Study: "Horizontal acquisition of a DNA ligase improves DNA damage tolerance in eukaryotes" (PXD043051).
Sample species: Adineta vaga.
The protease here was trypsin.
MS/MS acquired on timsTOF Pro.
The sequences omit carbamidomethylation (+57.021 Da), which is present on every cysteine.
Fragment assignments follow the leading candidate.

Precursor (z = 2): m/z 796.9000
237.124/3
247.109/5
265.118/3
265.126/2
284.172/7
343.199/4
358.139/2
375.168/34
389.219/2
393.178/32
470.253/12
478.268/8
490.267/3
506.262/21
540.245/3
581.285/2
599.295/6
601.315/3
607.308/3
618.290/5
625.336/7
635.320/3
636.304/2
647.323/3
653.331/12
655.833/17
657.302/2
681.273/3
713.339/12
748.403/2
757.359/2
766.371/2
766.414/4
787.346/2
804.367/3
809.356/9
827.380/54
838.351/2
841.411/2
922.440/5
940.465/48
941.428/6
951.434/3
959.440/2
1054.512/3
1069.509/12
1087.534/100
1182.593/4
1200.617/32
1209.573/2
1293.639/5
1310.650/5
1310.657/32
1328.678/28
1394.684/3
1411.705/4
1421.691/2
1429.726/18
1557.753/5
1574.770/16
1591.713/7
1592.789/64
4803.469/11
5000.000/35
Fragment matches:
| m/z | ion |
|---|---|
| 1087.53 | y(8) |
| 1592.79 | precursor |
| 827.38 | y(6) |
| 940.47 | y(7) |
| 375.17 | b(3)-H2O |
| 393.18 | b(3) |
| 1310.66 | y(10)-H2O |
| 1200.62 | y(9) |
| 1328.68 | y(10) |
| 506.26 | b(4) |
| 1429.73 | y(11) |
| 655.83 | y(10)-H2O²⁺ |
| 713.34 | y(5) |
| 653.33 | b(5) |
| 470.25 | y(3) |
| 478.27 | a(4) |
| 284.17 | y(2) |
| 625.34 | a(5) |
| 599.30 | y(4) |
| 247.11 | b(2)-H2O |
| 766.41 | b(6) |
| 343.20 | internal TQI |
| 1411.71 | y(11)-H2O |
| 490.27 | internal TQIF |
| 635.32 | b(5)-H2O |
| 237.12 | a(2) |
| 265.12 | b(2) |
| 581.29 | y(4)-H2O |
| 636.30 | b(5)-NH3 |
| 358.14 | internal NNE |
| 389.22 | internal QIF |
| 748.40 | b(6)-H2O |
Peptide call: YTQIFINNEWHK
Confidence: 50%
Other candidates: YTQLFINNEWHK (prob. 50%)
The I/L forms fit the peaks equally well.